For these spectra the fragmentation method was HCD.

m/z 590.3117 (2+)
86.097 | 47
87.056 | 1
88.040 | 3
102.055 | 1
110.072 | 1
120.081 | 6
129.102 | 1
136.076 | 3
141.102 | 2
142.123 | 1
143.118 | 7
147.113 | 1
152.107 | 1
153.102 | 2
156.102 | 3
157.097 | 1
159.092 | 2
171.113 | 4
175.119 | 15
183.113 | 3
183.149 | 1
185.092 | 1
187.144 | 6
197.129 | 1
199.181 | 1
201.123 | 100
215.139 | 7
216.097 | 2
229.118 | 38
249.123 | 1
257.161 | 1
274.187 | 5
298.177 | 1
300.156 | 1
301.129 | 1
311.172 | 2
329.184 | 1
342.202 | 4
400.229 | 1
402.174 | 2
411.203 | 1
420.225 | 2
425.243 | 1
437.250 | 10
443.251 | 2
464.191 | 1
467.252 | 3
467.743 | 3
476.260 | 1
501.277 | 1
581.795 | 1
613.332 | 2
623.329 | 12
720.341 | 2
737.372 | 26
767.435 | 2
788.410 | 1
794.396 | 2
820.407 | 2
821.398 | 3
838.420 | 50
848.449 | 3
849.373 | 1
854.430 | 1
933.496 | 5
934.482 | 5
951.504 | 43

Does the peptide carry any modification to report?
Modifications to report: none.

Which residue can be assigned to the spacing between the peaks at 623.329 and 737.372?
Observed difference: 114.043. Matching residue: asparagine (N). Residue mass: 114.043.

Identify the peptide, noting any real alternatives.
  DILTNWYVR (near certain)

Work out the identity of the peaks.
Imm-L/I: 86.097
Imm-N: 87.056
a1: 88.040
Imm-Y: 136.076
Imm-W: 159.092
y1: 175.119
int. LT-28: 187.144
int. LT-18: 197.129
a2: 201.123
int. LT: 215.139
int. TN: 216.097
b2: 229.118
y2-17: 257.161
y2: 274.187
int. NW: 301.129
int. LTN-18: 311.172
int. LTN: 329.184
b3: 342.202
int. TNW: 402.174
y6-17(2+): 411.203
y3-17: 420.225
b4-18: 425.243
y3: 437.250
b4: 443.251
int. NWY: 464.191
y7-18(2+): 467.252
y7-17(2+): 467.743
y7(2+): 476.260
parent-17(2+): 581.795
y4: 623.329
y5-17: 720.341
y5: 737.372
y6-18: 820.407
y6-17: 821.398
y6: 838.420
y7-18: 933.496
y7-17: 934.482
y7: 951.504

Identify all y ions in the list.
y1, y2, y3, y4, y5, y6 and y7.

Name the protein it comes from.
Isoleucine--tRNA ligase, cytoplasmic (IARS1, P41252), residues 728 to 736.

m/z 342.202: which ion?
The peak at m/z 342.202 is b3: the first 3 residues (DIL), charge 1+.

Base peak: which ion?
Peak m/z 201.123 -> a2: the first 2 residues (DI), charge 1+, minus CO.